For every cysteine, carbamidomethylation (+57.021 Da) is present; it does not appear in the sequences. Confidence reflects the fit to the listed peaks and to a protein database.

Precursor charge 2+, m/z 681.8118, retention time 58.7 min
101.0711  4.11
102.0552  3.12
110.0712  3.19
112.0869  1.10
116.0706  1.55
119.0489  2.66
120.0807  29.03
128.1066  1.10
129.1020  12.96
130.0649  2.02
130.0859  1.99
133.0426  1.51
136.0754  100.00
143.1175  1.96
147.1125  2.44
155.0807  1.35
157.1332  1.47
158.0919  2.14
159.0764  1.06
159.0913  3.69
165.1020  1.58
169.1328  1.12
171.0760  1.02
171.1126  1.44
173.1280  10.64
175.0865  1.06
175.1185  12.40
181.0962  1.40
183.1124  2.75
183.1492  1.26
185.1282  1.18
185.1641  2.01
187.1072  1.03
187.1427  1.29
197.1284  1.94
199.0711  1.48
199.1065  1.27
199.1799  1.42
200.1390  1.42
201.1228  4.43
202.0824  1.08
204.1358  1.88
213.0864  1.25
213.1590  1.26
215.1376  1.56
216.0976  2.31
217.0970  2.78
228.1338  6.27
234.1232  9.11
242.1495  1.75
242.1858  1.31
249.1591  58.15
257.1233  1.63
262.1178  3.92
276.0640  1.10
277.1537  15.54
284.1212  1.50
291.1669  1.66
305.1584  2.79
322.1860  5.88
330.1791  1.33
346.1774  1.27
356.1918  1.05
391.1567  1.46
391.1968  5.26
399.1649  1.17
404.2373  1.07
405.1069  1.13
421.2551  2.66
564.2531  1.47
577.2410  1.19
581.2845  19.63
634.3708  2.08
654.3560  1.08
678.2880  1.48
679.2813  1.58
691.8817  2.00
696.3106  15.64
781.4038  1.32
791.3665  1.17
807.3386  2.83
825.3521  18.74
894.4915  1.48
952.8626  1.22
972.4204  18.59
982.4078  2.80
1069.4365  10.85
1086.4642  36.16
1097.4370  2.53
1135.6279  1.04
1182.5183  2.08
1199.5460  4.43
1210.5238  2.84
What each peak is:
* 175.12 = y1
* 322.19 = y2
* 421.26 = y3
* 581.28 = y4
* 696.31 = y5
* 825.35 = y6
* 972.42 = y7
* 1086.46 = y8
* 1199.55 = y9
* 277.15 = b2
* 391.20 = b3
* 158.09 = y1-17
* 305.16 = y2-17
* 564.25 = y4-17
* 679.28 = y5-17
* 807.34 = y6-18
* 1069.44 = y8-17
* 1182.52 = y9-17
* 249.16 = a2
* 200.14 = internal LN-28
* 228.13 = internal LN
* 234.12 = internal NF-28
* 262.12 = internal NF
* 276.06 = internal DC
* 391.16 = internal NFE
* 405.11 = internal EDC
* 102.06 = Imm-E
* 112.09 = Imm-R-17
* 120.08 = Imm-F
* 133.04 = Imm-C(cam)
* 136.08 = Imm-Y
Possible sequences:
1. YLNFEDCVFR: very strong, 99%
Modified residues: only the fixed ones
Chemical formula: C62H87N15O18S
Theoretical neutral mass: 1361.6074 Da
Explained intensity: 76%
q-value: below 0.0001
Species: Phaeodactylum tricornutum
Neutral mass: 1361.609 Da

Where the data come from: Material from Phaeodactylum tricornutum was analysed. Experimental condition: material: cells. Proteolysis was carried out with trypsin. Mass spectrometer: Q Exactive Plus.